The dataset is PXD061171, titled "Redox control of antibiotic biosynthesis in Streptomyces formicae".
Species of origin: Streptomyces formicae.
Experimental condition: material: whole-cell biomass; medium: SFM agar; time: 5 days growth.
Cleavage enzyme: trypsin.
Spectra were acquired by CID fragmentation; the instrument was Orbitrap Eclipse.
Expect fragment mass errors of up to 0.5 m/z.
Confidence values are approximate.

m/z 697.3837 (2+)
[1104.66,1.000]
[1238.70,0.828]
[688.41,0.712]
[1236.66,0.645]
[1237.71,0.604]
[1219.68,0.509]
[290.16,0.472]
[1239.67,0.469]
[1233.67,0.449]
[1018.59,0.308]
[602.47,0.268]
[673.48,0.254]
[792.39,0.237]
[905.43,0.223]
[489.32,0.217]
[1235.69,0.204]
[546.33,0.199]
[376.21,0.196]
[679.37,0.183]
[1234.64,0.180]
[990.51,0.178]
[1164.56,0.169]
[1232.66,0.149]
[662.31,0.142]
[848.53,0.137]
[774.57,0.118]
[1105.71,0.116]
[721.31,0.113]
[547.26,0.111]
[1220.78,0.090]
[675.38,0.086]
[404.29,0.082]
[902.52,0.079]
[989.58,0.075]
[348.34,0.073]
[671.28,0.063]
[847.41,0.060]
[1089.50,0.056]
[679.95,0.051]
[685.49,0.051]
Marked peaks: 290.16 [y2] | 348.34 [a1] | 376.21 [b1] | 489.32 [b2] | 602.47 [b3] | 673.48 [b4] | 688.41 [precursor-H2O^2] | 721.31 [y6] | 774.57 [b5] | 792.39 [y7] | 902.52 [b6] | 905.43 [y8] | 989.58 [b7] | 1018.59 [y9] | 1104.66 [b8] | 1105.71 [b8 iso1] | 1219.68 [b9] | 1220.78 [b9 iso1]
Candidate peptides:
#1 [+304.2071]-ALLATQSDDR - very strong, 99%
PTMs: a TMTpro tag on the N-terminus; Molecular formula: C52[13C]7H101N15[15N]2O21; Monoisotopic mass: 1392.7533 Da; Bonds covered: 9 of 9; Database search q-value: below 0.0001; From protein: Tetratricopeptide repeat protein (KY5_3009c, A0A291Q957); Residues: 549-558; Taxon: Streptomyces formicae; Order not shown by the fragments: none